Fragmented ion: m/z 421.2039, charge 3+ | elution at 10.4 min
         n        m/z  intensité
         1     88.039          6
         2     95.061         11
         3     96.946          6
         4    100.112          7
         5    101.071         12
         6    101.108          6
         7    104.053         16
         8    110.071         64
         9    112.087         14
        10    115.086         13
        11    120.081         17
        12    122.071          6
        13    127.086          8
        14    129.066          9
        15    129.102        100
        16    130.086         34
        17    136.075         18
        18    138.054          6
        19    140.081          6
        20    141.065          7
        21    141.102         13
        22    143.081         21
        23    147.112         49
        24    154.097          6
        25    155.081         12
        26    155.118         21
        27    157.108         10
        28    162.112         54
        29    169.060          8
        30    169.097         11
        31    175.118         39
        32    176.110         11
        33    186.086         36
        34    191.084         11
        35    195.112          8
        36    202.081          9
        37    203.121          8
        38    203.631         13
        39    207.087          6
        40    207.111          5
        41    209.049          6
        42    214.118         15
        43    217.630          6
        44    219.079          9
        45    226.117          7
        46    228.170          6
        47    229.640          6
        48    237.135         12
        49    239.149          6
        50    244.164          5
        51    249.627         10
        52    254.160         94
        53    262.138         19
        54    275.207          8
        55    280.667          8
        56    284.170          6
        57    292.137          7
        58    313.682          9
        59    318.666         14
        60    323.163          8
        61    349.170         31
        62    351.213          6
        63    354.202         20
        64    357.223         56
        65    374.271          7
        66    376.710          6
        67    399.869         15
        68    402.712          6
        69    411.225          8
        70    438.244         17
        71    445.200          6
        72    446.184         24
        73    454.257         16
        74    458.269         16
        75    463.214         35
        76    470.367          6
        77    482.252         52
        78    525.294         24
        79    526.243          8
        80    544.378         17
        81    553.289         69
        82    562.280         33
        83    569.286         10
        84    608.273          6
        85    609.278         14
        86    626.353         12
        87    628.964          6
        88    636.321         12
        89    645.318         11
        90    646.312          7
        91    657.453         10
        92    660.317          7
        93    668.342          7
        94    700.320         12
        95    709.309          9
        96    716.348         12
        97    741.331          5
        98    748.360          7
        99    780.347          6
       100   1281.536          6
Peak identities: 147.112 y1 +K; 262.138 y2 +D; 349.170 y3 +S; 463.214 y4 +N; 562.280 y5 +V; 709.309 y6 +M[+15.9949]; 780.347 y7 +A; 254.160 b2 +RP; 351.213 b3 +P; 176.110 b3 2+; 482.252 b4 +M; 553.289 b5 +A; 700.320 b6 +M[+15.9949]; 129.102 y1-H2O; 130.086 y1-NH3; 445.200 y4-H2O; 446.184 y4-NH3; 645.318 y6-CH4SO; 716.348 y7-CH4SO; 237.135 b2-NH3; 636.321 b6-CH4SO; 454.257 a4; 525.294 a5; 399.869 precursor-CH4SO 3+; 88.039 immonium D; 101.108 immonium K; 104.053 immonium M; 112.087 immonium R-NH3
First choice: RPPMAM[+15.9949]VNSDK [99%]
Modified residues: oxidation on M6
Elemental formula: C51H88N16O17S2
Bonds covered: 9 of 10
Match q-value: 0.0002
Taxon: Nitrospira moscoviensis
Residues whose order the peaks leave open: R1-P2

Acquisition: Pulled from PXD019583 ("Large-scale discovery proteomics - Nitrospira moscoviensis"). The sample was taken from Nitrospira moscoviensis. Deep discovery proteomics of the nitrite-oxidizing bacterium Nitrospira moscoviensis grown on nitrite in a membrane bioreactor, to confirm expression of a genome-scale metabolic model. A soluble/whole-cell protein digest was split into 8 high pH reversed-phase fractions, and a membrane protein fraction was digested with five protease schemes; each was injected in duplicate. Recorded for this sample: run type: fraction series; strain: M-1; genome: NZ_CP011801.1; material: cells; medium: NOB mineral salts medium with nitrite; setting: membrane bioreactor, steady state; extract: soluble protein fraction, high pH reversed-phase fractionated; fraction: high pH fraction 3. Protein digestion was performed with trypsin. Instrument | Q Exactive.